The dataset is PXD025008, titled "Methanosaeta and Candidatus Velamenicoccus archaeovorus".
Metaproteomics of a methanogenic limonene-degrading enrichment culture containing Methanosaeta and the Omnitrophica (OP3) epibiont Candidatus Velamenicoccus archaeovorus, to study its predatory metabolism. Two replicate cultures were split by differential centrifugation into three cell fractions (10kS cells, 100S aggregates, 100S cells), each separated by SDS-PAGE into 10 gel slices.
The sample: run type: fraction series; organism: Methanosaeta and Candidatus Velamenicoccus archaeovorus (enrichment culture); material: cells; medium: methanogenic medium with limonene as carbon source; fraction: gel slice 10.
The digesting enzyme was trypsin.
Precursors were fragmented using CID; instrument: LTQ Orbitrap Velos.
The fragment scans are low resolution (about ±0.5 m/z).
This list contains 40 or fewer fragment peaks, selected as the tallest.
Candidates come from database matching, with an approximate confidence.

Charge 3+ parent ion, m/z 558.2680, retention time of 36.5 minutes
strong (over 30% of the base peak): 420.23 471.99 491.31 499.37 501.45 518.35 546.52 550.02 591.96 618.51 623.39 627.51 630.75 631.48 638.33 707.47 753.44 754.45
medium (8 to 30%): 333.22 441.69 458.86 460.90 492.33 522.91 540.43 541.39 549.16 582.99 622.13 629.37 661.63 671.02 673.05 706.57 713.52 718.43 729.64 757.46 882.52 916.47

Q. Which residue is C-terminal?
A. Arginine, R.

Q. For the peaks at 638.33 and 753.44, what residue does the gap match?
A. The match is aspartate (D): gap 115.11, residue mass 115.03.

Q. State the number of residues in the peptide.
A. 16 amino acid residues.

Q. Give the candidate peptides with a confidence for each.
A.
- KDSGLGAQYDFASASR (0.99)

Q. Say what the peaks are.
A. 333.22 y3, 420.23 y4, 458.86 y8++, 460.90 b9++, 491.31 y5, 492.33 y5 13C, 501.45 b5, 518.35 b10++, 522.91 y9++, 582.99 b11-H2O++, 591.96 b11++, 627.51 b12++, 629.37 b7, 638.33 y6, 671.02 b13++, 706.57 b14++ or y14-H2O++, 753.44 y7, 757.46 b8, 916.47 y8

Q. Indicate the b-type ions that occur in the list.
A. b5, b7, b8, b9, b10, b11, b12 and b13.